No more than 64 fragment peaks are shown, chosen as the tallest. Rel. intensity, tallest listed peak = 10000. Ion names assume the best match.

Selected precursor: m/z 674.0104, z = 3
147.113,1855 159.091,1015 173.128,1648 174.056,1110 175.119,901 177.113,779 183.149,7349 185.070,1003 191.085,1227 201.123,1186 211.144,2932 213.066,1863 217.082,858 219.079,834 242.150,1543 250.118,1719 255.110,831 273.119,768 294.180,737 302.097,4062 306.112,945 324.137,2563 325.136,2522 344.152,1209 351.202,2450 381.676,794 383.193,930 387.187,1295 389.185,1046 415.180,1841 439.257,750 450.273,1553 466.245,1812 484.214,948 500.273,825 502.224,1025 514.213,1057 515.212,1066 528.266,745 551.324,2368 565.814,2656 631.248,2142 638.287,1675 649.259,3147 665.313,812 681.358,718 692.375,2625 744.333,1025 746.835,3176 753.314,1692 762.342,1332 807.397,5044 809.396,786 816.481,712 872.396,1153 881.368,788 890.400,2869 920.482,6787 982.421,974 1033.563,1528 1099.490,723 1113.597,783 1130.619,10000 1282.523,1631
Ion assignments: {"y1 +K": 147.11, "y2 +F": 294.18, "y3 +G": 351.20, "y4 +V": 450.27, "y6 +NQ": 692.38, "y7 +D": 807.40, "y8 +L": 920.48, "y9 +L": 1033.56, "y10 +P": 1130.62, "y10++": 565.81, "b4": 273.12, "b5 +A": 344.15, "b7 +SA": 502.22, "b8 +M[+15.9949]": 649.26, "b9 +L": 762.34, "b10 +Q": 890.40, "y10-NH3": 1113.60, "b4-H2O": 255.11, "b7-H2O": 484.21, "b8-H2O": 631.25, "b9-H2O": 744.33, "b10-H2O": 872.40, "int PL-CO": 183.15, "int AM[+15.9949]-CO": 191.09, "int PL": 211.14, "int AM[+15.9949]": 219.08, "int LQ": 242.15, "int SAM[+15.9949]": 306.11, "int M[+15.9949]LQ": 389.19, "int PLLD": 439.26, "int PLLDNQ": 681.36}
Ranking:
1. AGGSASAM[+15.9949]LQPLLDNQVGFK (near certain, 99%)
Molecular formula: C87H142N24O29S; Monoisotopic mass: 2019.0095 Da; Precursor mass error: -0.1 ppm; Matched intensity: 60%; Bond coverage: 14 of 19; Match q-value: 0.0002; Source protein: Proteasome subunit beta type-1 (PSMB1, P20618); Location: 165-184; Observed mass: 2019.009 Da

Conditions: Organism: Homo sapiens. The sample: strain: HEK293T; material: cells (anti-FLAG immunoprecipitate); time: 48 h after transfection. The proteins underwent trypsin digestion. Instrument: Q Exactive, HCD.